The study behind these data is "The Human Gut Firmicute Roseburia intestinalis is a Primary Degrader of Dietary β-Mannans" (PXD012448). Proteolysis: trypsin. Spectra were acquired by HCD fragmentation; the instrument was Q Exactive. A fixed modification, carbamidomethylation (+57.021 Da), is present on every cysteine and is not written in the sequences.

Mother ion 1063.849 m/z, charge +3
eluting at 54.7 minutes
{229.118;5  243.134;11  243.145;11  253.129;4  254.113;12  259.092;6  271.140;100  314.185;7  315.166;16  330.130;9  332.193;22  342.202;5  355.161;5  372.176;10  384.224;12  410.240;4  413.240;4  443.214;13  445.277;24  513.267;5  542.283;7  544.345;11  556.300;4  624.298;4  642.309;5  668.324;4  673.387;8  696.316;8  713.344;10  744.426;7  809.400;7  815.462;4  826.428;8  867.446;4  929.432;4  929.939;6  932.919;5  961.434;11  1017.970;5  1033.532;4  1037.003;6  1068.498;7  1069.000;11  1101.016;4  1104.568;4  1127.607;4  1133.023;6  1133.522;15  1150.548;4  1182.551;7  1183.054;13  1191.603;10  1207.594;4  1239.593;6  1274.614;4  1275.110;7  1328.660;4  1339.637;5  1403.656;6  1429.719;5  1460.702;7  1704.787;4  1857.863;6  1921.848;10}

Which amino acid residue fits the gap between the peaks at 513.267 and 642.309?
Observed 129.042, residue mass 129.043, matched to glutamate (E).

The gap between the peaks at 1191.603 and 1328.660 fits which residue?
The spacing of 137.057 matches histidine (H), whose residue mass is 137.059.

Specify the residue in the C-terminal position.
Lysine, K.

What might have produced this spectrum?
NGVIEEALVETIGCSGMTHSAAM[Oxidation]AAEVLQGK - firm, 99%

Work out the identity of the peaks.
y3	332.193
y4	445.277
y5	544.345
y6	673.387
y7	744.426
y8	815.462
y10	1033.532
y11	1104.568
y12	1191.603
y13	1328.660
y14	1429.719
y18++	932.919
y19	1921.848
y19++	961.434
y20++	1017.970
y21++	1068.498
y22++	1133.023
y23++	1182.551
y25++	1274.614
y27++	1403.656
b3	271.140
b4	384.224
b5	513.267
b6	642.309
b7	713.344
b8	826.428
y3-NH3	315.166
y12-CH4SO	1127.607
y19-CH4SO	1857.863
y19-CH4SO++	929.432
y22-CH4SO++	1101.016
y23-CH4SO++	1150.548
b3-H2O	253.129
b3-NH3	254.113
b6-H2O	624.298
b7-NH3	696.316
a3	243.145
internal VE	229.118
internal IE	243.134
internal EE	259.092
internal EEA	330.130
internal VIE	342.202
internal IEE	372.176
internal EALV	413.240
internal IEEA	443.214
y19-CH4SO++ M+1	929.939
y21++ M+1	1069.000
y22++ M+1	1133.522
y23++ M+1	1183.054
y25++ M+1	1275.110

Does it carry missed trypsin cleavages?
No site was missed.

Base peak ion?
Assignment for m/z 271.140: b3, i.e. the first 3 residues (NGV), charge 1+.

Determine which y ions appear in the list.
y3, y4, y5, y6, y7, y8, y10, y11, y12, y13, y14, y18, y19, y20, y21, y22, y23, y25 and y27.